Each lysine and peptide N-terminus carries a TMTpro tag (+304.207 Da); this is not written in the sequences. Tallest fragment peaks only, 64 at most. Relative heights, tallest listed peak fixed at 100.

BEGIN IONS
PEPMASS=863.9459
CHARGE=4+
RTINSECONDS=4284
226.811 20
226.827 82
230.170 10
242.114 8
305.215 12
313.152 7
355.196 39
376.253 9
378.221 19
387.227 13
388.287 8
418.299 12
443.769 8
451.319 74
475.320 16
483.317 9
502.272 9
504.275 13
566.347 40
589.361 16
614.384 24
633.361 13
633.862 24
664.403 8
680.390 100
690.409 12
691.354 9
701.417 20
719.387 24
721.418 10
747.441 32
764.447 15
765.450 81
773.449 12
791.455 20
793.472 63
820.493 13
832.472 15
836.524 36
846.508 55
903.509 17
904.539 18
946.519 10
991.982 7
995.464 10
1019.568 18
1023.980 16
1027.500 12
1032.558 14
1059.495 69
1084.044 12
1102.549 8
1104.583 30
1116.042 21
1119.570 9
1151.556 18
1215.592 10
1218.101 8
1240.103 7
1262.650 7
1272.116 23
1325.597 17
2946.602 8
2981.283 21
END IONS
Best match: AVNTTLN(deam)GGEQWM(ox)HEGAIATGTVINDK, probability 55%; AVNTTLN(deam)GGEQW(ox)MHEGAIATGTVINDK, probability 30%; AVNTTLN(deam)GGEQWMH(ox)EGAIATGTVINDK, probability 10%
Same sequence; the site is what is uncertain.
What each peak is (first sequence): cleaved tag at 305.215; b1 at 376.253; y1 at 451.319; b2 at 475.320; y2 at 566.347; b3 at 589.361; y3 at 680.390; b4 at 690.409; b5-H2O at 773.449; b5 at 791.455; y4 at 793.472; b6 at 904.539; b15²⁺ at 995.464; b7 at 1019.568; b16²⁺ at 1023.980; b17²⁺ at 1059.495; b18²⁺ at 1116.042; b19²⁺ at 1151.556; b10 at 1262.650; b22-H2O²⁺ at 1272.116

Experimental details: Digest: trypsin. Which instrument? Orbitrap Fusion Lumos.